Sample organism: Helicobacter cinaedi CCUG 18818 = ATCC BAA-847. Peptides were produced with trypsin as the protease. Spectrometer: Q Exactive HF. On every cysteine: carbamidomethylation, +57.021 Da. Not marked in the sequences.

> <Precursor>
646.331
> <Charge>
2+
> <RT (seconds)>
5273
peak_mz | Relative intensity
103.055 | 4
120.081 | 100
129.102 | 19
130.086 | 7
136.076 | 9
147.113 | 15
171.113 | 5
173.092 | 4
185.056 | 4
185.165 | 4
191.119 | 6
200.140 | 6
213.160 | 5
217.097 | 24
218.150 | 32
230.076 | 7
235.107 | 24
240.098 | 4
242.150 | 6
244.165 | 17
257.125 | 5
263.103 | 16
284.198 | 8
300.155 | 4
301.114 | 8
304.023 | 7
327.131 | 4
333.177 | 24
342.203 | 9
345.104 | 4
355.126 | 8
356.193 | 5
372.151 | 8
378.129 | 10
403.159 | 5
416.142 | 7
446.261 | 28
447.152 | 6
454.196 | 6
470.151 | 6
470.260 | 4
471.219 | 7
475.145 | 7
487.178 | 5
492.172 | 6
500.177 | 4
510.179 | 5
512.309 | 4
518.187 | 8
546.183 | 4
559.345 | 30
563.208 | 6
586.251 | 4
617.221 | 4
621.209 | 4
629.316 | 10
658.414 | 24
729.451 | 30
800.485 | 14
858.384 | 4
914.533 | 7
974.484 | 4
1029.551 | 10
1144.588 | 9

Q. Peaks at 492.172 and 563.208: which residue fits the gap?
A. A difference of 71.036 is observed; it matches alanine (A), residue mass 71.037.

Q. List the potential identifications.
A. FDDNAAVILDAK
ID confidence: 99%

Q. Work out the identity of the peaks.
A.
ion	m/z
immonium F	120.08
y2	218.15
y5	559.35
y7	729.45
y4	446.26
y3	333.18
y6	658.41
a2	235.11
y1-H2O	129.10
b2	263.10
y1	147.11
y8	800.49
y10	1029.55
b3	378.13
internal ILD	342.20
y11	1144.59
internal AVI	284.20
internal DNAA	372.15
internal DNA	301.11
y1-NH3	130.09
internal DDNA	416.14
internal DN	230.08
b4-NH3	475.15
y9	914.53
b5	563.21
y2-H2O	200.14
b4	492.17
internal AAV	242.15
internal VI	213.16
internal NAAV	356.19
internal NAA	257.13
internal AV	171.11
internal DDN	345.10
internal VI-CO	185.17
internal LDA	300.16
b5-NH3	546.18
b6-NH3	617.22